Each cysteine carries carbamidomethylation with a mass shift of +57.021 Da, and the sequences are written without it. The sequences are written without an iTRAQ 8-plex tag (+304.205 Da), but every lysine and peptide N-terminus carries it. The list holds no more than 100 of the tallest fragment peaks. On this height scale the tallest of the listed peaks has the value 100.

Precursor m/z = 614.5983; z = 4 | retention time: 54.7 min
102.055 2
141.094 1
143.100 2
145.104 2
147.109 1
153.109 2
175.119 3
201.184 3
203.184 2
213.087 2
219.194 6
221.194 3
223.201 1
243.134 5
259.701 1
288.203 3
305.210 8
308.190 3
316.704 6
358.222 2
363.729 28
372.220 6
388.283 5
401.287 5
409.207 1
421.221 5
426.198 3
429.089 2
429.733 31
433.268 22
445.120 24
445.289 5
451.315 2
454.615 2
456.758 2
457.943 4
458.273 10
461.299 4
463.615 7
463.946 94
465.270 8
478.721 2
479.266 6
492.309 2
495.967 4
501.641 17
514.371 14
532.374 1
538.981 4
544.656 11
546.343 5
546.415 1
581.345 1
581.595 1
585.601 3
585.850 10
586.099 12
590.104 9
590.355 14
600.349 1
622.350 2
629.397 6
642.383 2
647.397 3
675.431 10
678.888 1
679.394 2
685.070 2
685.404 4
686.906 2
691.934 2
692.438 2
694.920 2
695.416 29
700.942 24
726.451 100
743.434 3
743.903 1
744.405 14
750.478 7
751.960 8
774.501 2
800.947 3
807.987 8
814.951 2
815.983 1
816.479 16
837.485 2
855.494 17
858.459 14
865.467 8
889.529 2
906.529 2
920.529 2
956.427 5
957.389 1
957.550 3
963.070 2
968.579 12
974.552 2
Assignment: QIS(+79.97)QDVKLEPDILLR
Confidence: confident
Calculated monoisotopic mass: 2454.3708 Da
Error: -2.7 ppm
Backbone bonds with an ion: 12 of 14
Protein match: AMP deaminase 2 (Ampd2, Q02356)
Observed mass: 2454.364 Da
Order taken from the database: I2-Q4
Ion assignments: 175.119 (y1 +R), 288.203 (y2 +L), 401.287 (y3 +L), 514.371 (y4 +I), 629.397 (y5 +D), 726.451 (y6 +P), 363.729 (y6++), 855.494 (y7 +E), 968.579 (y8 +L), 700.942 (y9++ +K), 750.478 (y10++ +V), 807.987 (y11++ +D), 433.268 (b1 +Q), 956.427 (b5), 744.405 (b7++ +VK), 800.947 (b8++ +L), 865.467 (b9++ +E), 837.485 (y7-H2O), 691.934 (y9-H2O++), 692.438 (y9-NH3++), 906.529 (y13-H3PO4++), 963.070 (y14-H3PO4++), 743.434 (b4-H3PO4), 858.459 (b5-H3PO4), 695.416 (b7-H3PO4++), 751.960 (b8-H3PO4++), 816.479 (b9-H3PO4++), 590.104 (precursor-H3PO4++++), 213.087 (PD internal), 243.134 (LE internal), 532.374 (VK internal), 647.397 (DVK internal), 675.431 (KLE internal), 774.501 (VKLE internal), 102.055 (imm(E)), 305.210 (tag ion), 590.355 (precursor-H3PO4++++ M+1)

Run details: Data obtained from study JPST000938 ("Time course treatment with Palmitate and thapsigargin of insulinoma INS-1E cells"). Biological source: Rattus rattus. Sample conditions: material: INS-1E insulinoma cells; strain: INS-1E. Digestion of the proteins employed trypsin. MS2 spectra: HCD, acquired on LTQ Orbitrap Velos.